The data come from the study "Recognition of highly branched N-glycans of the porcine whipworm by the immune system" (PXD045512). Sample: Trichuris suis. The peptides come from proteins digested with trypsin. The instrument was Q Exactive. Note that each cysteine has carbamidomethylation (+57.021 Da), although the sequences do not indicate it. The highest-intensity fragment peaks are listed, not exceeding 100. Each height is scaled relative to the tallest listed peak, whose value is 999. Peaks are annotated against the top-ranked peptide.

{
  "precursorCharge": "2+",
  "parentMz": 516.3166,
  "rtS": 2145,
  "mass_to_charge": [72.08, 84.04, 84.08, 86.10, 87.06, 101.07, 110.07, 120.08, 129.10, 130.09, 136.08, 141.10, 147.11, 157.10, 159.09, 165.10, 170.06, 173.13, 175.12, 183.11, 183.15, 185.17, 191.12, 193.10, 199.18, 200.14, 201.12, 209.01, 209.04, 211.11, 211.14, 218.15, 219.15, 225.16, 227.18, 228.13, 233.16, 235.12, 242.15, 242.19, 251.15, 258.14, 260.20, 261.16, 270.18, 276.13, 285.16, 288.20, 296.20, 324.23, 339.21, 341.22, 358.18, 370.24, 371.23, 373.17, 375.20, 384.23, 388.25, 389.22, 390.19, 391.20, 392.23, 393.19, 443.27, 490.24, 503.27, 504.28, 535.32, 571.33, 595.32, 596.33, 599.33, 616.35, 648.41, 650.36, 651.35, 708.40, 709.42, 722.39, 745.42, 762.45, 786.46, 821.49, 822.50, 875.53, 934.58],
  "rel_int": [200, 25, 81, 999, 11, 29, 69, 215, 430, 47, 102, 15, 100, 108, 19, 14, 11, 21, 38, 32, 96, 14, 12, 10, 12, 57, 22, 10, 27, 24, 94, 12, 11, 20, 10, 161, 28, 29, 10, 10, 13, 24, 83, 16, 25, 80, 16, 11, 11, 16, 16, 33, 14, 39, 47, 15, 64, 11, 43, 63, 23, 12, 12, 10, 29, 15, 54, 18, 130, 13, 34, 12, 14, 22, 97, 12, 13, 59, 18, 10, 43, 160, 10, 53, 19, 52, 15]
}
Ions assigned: y1 +K (147.11) | y2 +I (260.20) | y3 +Q (388.25) | y4 +F (535.32) | y5 +L (648.41) | y6 +N (762.45) | y7 +I (875.53) | b2 +GV (157.10) | b3 +I (270.18) | b4 +N (384.23) | y1-NH3 (130.09) | y3-H2O (370.24) | y3-NH3 (371.23) | y6-NH3 (745.42) | a2 (129.10) | a3 (242.19) | int(IN-CO) (200.14) | int(IN) (228.13) | int(LF-CO) (233.16) | int(QI) (242.15) | int(LF) (261.16) | int(FQ) (276.13) | int(INL) (341.22) | int(NLF) (375.20) | int(LFQ) (389.22) | immonium V (72.08) | immonium Q-NH3 (84.04) | immonium K-NH3 (84.08) | immonium L/I (86.10) | immonium N (87.06) | immonium Q (101.07) | immonium F (120.08)
Top hit: GVINLFQIK (prob. 99%)
Modified residues: none | Chemical formula: C49H82N12O12 | Theoretical neutral mass: 1030.6175 Da | Intensity explained: 72% | Bonds covered: 7 of 8 | Residues the ladder does not order: G1-V2